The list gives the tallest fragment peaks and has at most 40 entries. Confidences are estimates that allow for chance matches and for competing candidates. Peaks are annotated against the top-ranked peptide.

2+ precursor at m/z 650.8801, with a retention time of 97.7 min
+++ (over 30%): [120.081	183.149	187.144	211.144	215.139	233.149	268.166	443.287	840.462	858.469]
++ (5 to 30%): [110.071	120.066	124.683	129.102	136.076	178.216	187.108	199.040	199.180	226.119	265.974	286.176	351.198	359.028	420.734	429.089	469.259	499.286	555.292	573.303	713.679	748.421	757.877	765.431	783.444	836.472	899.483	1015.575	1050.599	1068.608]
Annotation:
y(1): 120.066
y(2): 233.149
y(4): 443.287
y(7): 748.421
y(10): 1015.575
b(2): 215.139
b(3): 286.176
b(9): 858.469
b(11): 1068.608
b(3)-H2O: 268.166
b(9)-H2O: 840.462
b(11)-H2O: 1050.599
a(2): 187.144
int(PL-CO): 183.149
int(PL): 211.144
int(APG): 226.119
int(PGLFGT): 573.303
F immonium: 120.081
Best hit: TIAPGLFGTPLLT [99%]
Modified residues: none
Calculated mass: 1299.7438 Da
Precursor error: +1.4 ppm
Matched intensity: 61%
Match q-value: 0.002
Protein match: 3-hydroxyacyl-CoA dehydrogenase type-2 (HSD17B10, Q99714)
Species: Homo sapiens

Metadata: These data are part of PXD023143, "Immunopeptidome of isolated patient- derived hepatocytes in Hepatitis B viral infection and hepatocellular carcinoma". organism=Homo sapiens. Experimental condition: extract: HLA-I bound peptides (immunoprecipitation). No digest: the peptides were measured without adding a protease. Note that the data were acquired on Orbitrap Fusion Lumos with HCD fragmentation.